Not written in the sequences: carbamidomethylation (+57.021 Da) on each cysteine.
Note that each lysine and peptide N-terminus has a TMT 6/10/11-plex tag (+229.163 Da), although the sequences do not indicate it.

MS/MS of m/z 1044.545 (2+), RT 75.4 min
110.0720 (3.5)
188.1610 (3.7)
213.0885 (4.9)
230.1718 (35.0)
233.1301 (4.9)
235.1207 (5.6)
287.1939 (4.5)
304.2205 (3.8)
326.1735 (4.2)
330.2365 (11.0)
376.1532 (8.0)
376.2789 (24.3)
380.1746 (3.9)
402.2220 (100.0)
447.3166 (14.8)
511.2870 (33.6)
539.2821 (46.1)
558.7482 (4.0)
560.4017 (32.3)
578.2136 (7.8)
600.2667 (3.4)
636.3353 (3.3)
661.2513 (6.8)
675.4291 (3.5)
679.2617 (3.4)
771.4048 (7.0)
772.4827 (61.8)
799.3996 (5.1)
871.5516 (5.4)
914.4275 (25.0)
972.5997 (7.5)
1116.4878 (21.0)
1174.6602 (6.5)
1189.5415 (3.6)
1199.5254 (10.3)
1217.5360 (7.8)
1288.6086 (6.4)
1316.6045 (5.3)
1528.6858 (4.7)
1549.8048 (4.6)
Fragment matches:
376.2789,y(1) +K
447.3166,y(2) +A
560.4017,y(3) +L
675.4291,y(4) +D
772.4827,y(5) +P
871.5516,y(6) +V
972.5997,y(7) +T
1174.6602,y(9) +SD
1549.8048,y(12) +PYD
287.1939,b(1) +G
402.2220,b(2) +D
539.2821,b(3) +H
636.3353,b(4) +P
799.3996,b(5) +Y
914.4275,b(6) +D
1116.4878,b(8) +SD
558.7482,b(8) 2+
1217.5360,b(9) +T
1316.6045,b(10) +V
1528.6858,b(12) +PD
1199.5254,b(9)-H2O
600.2667,b(9)-H2O 2+
511.2870,a(3)
771.4048,a(5)
1189.5415,a(9)
1288.6086,a(10)
213.0885,int. PD
235.1207,int. HP
326.1735,int. PDL
376.1532,int. PYD
578.2136,int. PYDSD
679.2617,int. PYDSDT
110.0720,immonium H
230.1718,tag ion
Sequences that fit: {"GDHPYDSDTVPDLAK": "near certain, 99%"}
Elemental formula: C86[13C]8H144N20[15N]2O31
Cleavages seen: 13 of 14
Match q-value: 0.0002
Protein match: Hydrogen:quinone oxidoreductase (Dhaf_2742, B8FWF6)
Location: 313-327
Measured neutral mass: 2087.075 Da
Residues whose order the peaks leave open: S7-D8

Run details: The sample material stems from Desulfitobacterium hafniense DCB-2. Sample details: strain: DCB-2; material: cells; extract: OFF-Gel peptide fraction; fraction: 01. enzyme=trypsin. Instrument used: Orbitrap Fusion Lumos. Fragmentation used: HCD.